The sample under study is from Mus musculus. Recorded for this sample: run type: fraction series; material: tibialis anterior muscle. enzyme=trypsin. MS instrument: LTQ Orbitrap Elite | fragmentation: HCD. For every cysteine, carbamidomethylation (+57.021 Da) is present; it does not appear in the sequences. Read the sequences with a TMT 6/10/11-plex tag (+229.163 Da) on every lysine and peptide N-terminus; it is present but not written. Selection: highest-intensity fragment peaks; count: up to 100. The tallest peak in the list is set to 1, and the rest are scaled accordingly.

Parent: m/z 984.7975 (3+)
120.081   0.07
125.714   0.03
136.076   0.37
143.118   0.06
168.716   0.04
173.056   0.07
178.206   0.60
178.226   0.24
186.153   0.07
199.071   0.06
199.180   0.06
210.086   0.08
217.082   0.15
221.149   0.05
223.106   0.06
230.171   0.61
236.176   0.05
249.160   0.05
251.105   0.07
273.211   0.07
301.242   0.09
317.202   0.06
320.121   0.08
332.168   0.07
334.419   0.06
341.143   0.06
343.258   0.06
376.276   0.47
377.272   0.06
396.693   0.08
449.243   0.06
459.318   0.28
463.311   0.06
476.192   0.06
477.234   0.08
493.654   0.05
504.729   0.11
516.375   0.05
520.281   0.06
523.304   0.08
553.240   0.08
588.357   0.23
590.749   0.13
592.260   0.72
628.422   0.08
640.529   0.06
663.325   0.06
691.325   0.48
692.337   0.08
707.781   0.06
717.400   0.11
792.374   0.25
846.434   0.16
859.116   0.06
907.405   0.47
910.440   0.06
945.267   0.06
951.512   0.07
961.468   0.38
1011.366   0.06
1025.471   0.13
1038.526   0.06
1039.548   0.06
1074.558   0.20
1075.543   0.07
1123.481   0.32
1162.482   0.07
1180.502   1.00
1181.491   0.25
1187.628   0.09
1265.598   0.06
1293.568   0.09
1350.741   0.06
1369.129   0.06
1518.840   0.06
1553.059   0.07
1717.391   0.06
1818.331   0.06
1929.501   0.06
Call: SCDVTDTDGIASSYLIDEEEM(ox)K
Certainty: 99%
Also possible: none close
Molecular formula: C117[13C]8H200N26[15N]2O49S2; Precursor mass error: +1.3 ppm; Share of listed intensity explained: 60%; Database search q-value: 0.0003; Protein match: Myomesin-1 (Myom1, Q62234); Residues: 1191-1212; Species: Mus musculus; Measured neutral mass: 2951.371 Da; Residues whose order the peaks leave open: T7-D8, A11-I16
Ion assignments:
ion	m/z
immonium Y	136.076
internal DG	173.056
internal TD-H2O	199.071
internal TD	217.082
internal SY-CO	223.106
intact tag	230.171
internal SY	251.105
b1	317.202
y1	376.276
a2	449.243
b2	477.234
y6-NH3^2+	504.729
y2	523.304
y3-CH4SO	588.357
b3	592.260
b4	691.325
y4-CH4SO	717.400
b5	792.374
b6	907.405
y5	910.440
y6-CH4SO	961.468
y6	1025.471
y7-CH4SO	1074.558
b8	1123.481
b9-H2O	1162.482
b9	1180.502
b10	1293.568